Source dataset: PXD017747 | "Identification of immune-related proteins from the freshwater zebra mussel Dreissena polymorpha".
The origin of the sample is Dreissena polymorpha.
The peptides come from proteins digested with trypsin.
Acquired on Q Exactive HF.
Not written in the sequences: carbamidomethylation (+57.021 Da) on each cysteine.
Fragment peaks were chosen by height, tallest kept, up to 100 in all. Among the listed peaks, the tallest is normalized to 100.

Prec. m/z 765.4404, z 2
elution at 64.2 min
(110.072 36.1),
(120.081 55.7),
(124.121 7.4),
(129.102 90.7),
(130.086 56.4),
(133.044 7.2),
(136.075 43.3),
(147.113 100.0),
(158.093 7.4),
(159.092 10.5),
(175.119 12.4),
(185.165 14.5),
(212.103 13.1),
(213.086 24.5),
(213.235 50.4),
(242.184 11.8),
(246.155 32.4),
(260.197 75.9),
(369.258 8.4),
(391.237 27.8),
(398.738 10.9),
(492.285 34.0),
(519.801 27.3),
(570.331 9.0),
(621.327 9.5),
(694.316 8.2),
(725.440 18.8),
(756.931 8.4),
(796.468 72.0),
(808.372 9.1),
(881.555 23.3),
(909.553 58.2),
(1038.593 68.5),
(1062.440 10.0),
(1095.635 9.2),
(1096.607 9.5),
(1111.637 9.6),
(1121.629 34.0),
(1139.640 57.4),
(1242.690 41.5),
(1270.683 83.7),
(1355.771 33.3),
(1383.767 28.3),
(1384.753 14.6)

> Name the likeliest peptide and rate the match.
VLRNELAIETMLK (confidence 99%)

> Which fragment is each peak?
147.113 y1 | 129.102 y1-H2O | 1270.683 b11 | 260.197 y2 | 796.468 b7 | 1038.593 b9 | 909.553 b8 | 1139.640 b10 | 130.086 y1-NH3 | 1242.690 a11 | 492.285 y4 | 1121.629 b10-H2O | 1355.771 a12 | 1383.767 b12 | 391.237 y3 | 519.801 b9++ | 881.555 a8 | 185.165 a2 | 242.184 y2-H2O | 398.738 b7++ | 621.327 y5 | 570.331 b10++ | 756.931 precursor-NH3++ | 369.258 b3

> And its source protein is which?
C1q domain-containing protein (DPMN_143351, A0A9D4GDI4), residues 30 to 42 (shared; other genes: 7).